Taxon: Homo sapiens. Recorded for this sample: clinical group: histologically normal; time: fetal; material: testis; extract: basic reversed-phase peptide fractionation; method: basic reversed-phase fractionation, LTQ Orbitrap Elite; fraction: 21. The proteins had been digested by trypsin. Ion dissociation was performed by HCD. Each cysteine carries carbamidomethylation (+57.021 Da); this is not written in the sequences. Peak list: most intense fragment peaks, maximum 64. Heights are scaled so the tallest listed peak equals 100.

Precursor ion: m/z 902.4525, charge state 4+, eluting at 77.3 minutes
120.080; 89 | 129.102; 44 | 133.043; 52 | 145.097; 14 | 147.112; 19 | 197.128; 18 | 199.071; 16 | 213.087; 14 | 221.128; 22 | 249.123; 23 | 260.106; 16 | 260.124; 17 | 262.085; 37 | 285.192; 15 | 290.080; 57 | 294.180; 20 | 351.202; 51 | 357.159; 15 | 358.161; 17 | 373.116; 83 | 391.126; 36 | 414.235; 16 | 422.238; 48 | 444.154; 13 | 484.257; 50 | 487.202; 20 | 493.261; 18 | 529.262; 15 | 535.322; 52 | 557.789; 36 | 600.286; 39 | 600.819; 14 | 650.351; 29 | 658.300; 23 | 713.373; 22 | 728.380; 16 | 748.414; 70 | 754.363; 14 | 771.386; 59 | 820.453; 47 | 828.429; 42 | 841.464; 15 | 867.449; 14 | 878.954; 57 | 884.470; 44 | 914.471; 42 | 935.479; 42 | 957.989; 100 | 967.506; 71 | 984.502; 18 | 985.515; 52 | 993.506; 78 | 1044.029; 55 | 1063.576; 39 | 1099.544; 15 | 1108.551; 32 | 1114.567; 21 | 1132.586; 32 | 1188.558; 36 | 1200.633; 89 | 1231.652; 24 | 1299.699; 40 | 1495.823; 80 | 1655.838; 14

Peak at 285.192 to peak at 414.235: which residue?
The match is glutamate (E): gap 129.043, residue mass 129.043.

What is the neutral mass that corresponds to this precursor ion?
Take the m/z, subtract 1.00728, multiply what remains by 4, and you get 3605.781 Da.

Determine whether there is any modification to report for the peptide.
Yes, modified as follows: carbamylation on the N-terminus.

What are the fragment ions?
y1 147.112; y2 294.180; y3 351.202; y4 422.238; y5 535.322; y6 650.351; y8 820.453; y9 935.479; y10 1063.576; y11 1200.633; y11++ 600.819; y12 1299.699; y14 1495.823; y14++ 748.414; y15 1655.838; y15++ 828.429; y16++ 878.954; y17++ 914.471; y18++ 957.989; y19++ 993.506; y20++ 1044.029; y21++ 1108.551; y22++ 1188.558; b2 285.192; b3 414.235; b4 529.262; b5 658.300; b6 771.386; b7 884.470; b8 985.515; b8++ 493.261; b9 1132.586; b10 1231.652; y1-H2O 129.102; y19-H2O++ 984.502; y21-H2O++ 1099.544; b6-NH3 754.363; b7-NH3 867.449; b8-H2O 967.506; b8-H2O++ 484.257; b9-H2O 1114.567; b9-H2O++ 557.789; PV internal 197.128; TF-CO internal 221.128; TF internal 249.123; VC internal 260.106; TAS internal 260.124; TC internal 262.085; CE internal 290.080; CPV internal 357.159; IED internal 358.161; CET-H2O internal 373.116; CET internal 391.126; IEDE internal 487.202; imm. F 120.080; imm. C(cam) 133.043

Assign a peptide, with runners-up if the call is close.
- (+43.01)-KIEDELITFVCETASATCPVVHKDGIDLAGFK, 99%

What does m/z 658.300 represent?
Identity of m/z 658.300: b5 - the first 5 residues (KIEDE), charge 1+.

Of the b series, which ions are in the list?
b2, b3, b4, b5, b6, b7, b8, b9 and b10.

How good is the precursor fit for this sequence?
Error in ppm: +1.8 (calculated m/z 902.4509).

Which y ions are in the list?
y1, y2, y3, y4, y5, y6, y8, y9, y10, y11, y12, y14, y15, y16, y17, y18, y19, y20, y21 and y22.